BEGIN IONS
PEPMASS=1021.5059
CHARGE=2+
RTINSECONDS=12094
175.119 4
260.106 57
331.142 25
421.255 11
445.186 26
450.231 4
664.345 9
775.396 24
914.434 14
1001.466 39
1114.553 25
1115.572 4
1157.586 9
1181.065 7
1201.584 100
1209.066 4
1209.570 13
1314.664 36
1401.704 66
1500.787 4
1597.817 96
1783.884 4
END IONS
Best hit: MQANPVSISLSSYGADFVR, secure, 99%
Chemical formula: C89H140N24O29S; Precursor mass error: +1.7 ppm; Backbone bonds with an ion: 13 of 18; Protein match: Epimerase (kguE, Q88HH8); Taxon: Pseudomonas putida; Precursor neutral mass: 2040.997 Da; Order not shown by the fragments: M1-Q2, S12-Y13, G14-D16, F17-V18
Fragment annotation:
y_1+: 175.119
y_3+: 421.255
y_6+: 664.345
y_8+: 914.434
y_9+: 1001.466
y_10+: 1114.553
y_11+: 1201.584
y_12+: 1314.664
y_13+: 1401.704
y_14+: 1500.787
y_15+: 1597.817
b_2+: 260.106
b_3+: 331.142
b_4+: 445.186

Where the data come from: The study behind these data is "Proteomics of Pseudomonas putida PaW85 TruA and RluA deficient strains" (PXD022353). The biological material was derived from Pseudomonas putida KT2440. The peptides come from proteins digested with trypsin. The data come from LTQ Orbitrap XL.